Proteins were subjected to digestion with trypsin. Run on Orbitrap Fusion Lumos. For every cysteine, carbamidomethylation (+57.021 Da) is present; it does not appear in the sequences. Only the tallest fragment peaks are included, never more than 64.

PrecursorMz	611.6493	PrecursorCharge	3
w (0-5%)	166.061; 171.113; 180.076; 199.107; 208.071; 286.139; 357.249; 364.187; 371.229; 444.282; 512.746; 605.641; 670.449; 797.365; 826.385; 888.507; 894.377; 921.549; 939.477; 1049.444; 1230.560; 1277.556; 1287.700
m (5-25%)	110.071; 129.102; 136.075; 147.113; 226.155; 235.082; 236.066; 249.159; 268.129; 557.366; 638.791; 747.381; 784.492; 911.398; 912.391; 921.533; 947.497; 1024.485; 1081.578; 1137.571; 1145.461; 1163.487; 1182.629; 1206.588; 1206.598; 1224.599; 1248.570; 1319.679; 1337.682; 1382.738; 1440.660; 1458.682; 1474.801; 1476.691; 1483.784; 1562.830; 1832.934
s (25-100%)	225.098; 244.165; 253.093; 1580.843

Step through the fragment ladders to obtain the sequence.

The 3+ precursor at m/z 611.6493 corresponds to a neutral mass of 1831.926 Da.

Starting from water plus a proton (19.018), the y series reads from the C-terminus:
y1 147.113: +128.095 = K
y2 244.165: +97.052 = P
y3 357.249: +113.084 = L/I
y4 444.282: +87.033 = S
y5 557.366: +113.084 = L/I
y6 670.449: +113.083 = L/I
y7 784.492: +114.043 = N
y8 921.549: +137.057 = H
y9 1081.578: +160.029 = C(+57.02)
y10 1182.629: +101.051 = T
y12 1382.738: +200.109 = tentatively L/I + S, or T + V, order unknown
y13 1483.784: +101.046 = T
y14 1580.843: +97.059 = P
Delta (MH+ - last y): 252.09 = tentatively D + H, order unknown

b-ion ladder, read starting at the N-terminus, from a single proton (1.007):
b2 253.093: +252.086 = tentatively D + H, order unknown
b(n) 912.391: +659.298 = residues left unassigned
b(n) 1049.444: +137.053 = H
b(n) 1163.487: +114.043 = N
b(n) 1476.691: +313.204 = residues left unassigned
Whole peptide (MH+, less water) minus the last b ion: 338.23 = residues left unassigned

Putting the steps together: {252.086}PT{200.109}TCHNLLSLPK. This is not a full sequence. Read L as L or I.

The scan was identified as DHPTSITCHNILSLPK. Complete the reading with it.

DH accounts for the 252.086 gap (calc. 252.086).
SI accounts for the 200.109 gap (calc. 200.116).
Peptide mass: 1831.925 Da (calculated).

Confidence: firm, 99%
Annotated peaks: b2 (253.093); y2 (244.165); y14 (1580.843); a2 (225.098); b10 (1163.487); H immonium (110.071); b13-H2O (1458.682); y10 (1182.629); y1-H2O (129.102); y12 (1382.738); y2-H2O (226.155); y1 (147.113); b2-H2O (235.082); y7 (784.492); y13 (1483.784); y9 (1081.578); b11++ (638.791); precursor (1832.934); y5 (557.366); b13 (1476.691); int(PTS-H2O) (268.129); y14-H2O (1562.830); b8 (912.391); int(PTS) (286.139); b9 (1049.444); y3 (357.249); y6 (670.449); y4 (444.282); int(PT) (199.107); int(PT-CO) (171.113); b8-H2O (894.377); precursor-H2O+++ (605.641); y8 (921.549)